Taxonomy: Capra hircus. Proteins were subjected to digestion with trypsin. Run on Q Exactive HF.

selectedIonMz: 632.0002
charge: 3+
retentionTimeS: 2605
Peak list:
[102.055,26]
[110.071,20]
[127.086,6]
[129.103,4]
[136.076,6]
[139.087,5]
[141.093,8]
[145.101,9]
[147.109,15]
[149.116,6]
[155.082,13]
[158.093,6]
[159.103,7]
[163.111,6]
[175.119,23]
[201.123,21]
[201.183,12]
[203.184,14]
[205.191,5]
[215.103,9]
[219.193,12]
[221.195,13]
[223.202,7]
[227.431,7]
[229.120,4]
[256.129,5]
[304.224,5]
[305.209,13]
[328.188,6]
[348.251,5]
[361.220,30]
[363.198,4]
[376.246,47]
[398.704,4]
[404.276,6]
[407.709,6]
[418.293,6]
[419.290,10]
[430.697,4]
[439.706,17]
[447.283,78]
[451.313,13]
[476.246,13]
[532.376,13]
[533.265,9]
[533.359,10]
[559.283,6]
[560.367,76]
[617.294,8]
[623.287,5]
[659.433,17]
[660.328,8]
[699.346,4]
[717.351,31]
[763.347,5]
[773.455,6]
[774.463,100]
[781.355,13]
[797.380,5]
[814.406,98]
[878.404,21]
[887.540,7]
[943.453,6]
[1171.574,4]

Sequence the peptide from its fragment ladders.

Precursor m/z 632.0002 at 3+ works out to 1892.979 Da neutral mass.

y series, read from the C-terminus, starting from water plus a proton (19.018):
y1 175.119: +156.101 = R
y3 361.220: +186.101 = a gap that could be S + V
y4 476.246: +115.026 = D
y5 623.287: +147.041 = M(+15.99)
y7 781.355: +158.068 = a gap that could be A + S, or G + T
y8 878.404: +97.049 = P
Going from the last y ion to the whole peptide (MH+): 1015.58 = residues not identified by this step

b ladder as read from the N-terminus, with a proton (1.007) as the base:
b1 376.246: +375.239 = A with the terminal +304.21
b2 447.283: +71.037 = A
b3 560.367: +113.084 = L/I
b4 659.433: +99.066 = V
b5 774.463: +115.030 = D
b6 887.540: +113.077 = L/I

Joining the ladders at b 887.540 and y 878.404: 129.05 = E

The steps fix (+304.21)-AALVDLEP[158.068]M(+15.99)D[186.101]R, where a mass stands for residues that they leave open. Read L as L or I.

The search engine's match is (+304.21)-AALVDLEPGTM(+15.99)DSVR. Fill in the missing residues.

158.068 Da is GT, whose residues add up to 158.069.
186.101 Da is SV, whose residues add up to 186.100.
The peptide's calculated mass is 1892.982 Da.

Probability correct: 99%
Fragment assignments: [(175.119, "y1"), (361.220, "y3"), (476.246, "y4"), (623.287, "y5"), (781.355, "y7"), (878.404, "y8"), (439.706, "y8++"), (376.246, "b1"), (447.283, "b2"), (560.367, "b3"), (659.433, "b4"), (774.463, "b5"), (887.540, "b6"), (158.093, "y1-NH3"), (559.283, "y5-CH4SO"), (660.328, "y6-CH4SO"), (717.351, "y7-CH4SO"), (763.347, "y7-H2O"), (814.406, "y8-CH4SO"), (430.697, "y8-H2O++"), (348.251, "a1"), (419.290, "a2"), (532.376, "a3"), (127.086, "PG-CO internal"), (155.082, "PG internal"), (201.123, "DL-CO internal"), (215.103, "VD internal"), (229.120, "DL internal"), (256.129, "PGT internal"), (328.188, "LVD internal"), (102.055, "imm. E")]